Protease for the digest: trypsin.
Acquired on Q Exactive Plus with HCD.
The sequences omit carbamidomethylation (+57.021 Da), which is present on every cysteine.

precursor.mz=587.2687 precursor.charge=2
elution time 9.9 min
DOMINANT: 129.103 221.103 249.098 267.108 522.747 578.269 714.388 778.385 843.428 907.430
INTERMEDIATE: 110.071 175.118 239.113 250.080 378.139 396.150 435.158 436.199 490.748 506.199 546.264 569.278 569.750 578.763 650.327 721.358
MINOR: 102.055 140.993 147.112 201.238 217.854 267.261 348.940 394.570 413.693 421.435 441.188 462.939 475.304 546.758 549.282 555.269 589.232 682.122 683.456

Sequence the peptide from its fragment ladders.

Since the precursor at m/z 587.2687 has charge 2+, its neutral mass is 1172.523 Da.

In the y series, reading runs from the C-terminus and begins at water plus a proton (19.018):
y1 175.118: +156.100 = R
y3 436.199: +261.081 = possibly C(+57.02) + T, or M(+15.99) + N
y4 549.282: +113.083 = L/I
y5 650.327: +101.045 = T
y6 721.358: +71.031 = A
y7 778.385: +57.027 = G
y8 907.430: +129.045 = E
Step from the final y ion to the whole peptide (MH+): 266.10 = possibly E + H

b ions: N-terminus first, starting mass one proton (1.007):
b2 267.108: +266.101 = possibly E + H
b3 396.150: +129.042 = E

These steps get as far as [266.101]EGATL[261.081]R, leaving the gaps open. I and L are not distinguished.

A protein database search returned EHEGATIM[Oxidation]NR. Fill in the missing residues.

266.101: EH, 266.102 by calculation
261.081: M[Oxidation]N, 261.078 by calculation
The whole peptide comes to 1172.524 Da, against 1172.523 measured.

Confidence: near certain, 99%
Peak identities:
m/z 102.06: a1
m/z 110.07: immonium H
m/z 175.12: y1
m/z 239.11: a2
m/z 249.10: b2-H2O
m/z 267.11: b2
m/z 378.14: b3-H2O
m/z 396.15: b3
m/z 435.16: b4-H2O
m/z 436.20: y3
m/z 490.75: y9-CH4SO++
m/z 506.20: b5-H2O
m/z 522.75: y9++
m/z 549.28: y4
m/z 555.27: precursor-CH4SO++
m/z 650.33: y5
m/z 714.39: y7-CH4SO
m/z 721.36: y6
m/z 778.39: y7
m/z 843.43: y8-CH4SO
m/z 907.43: y8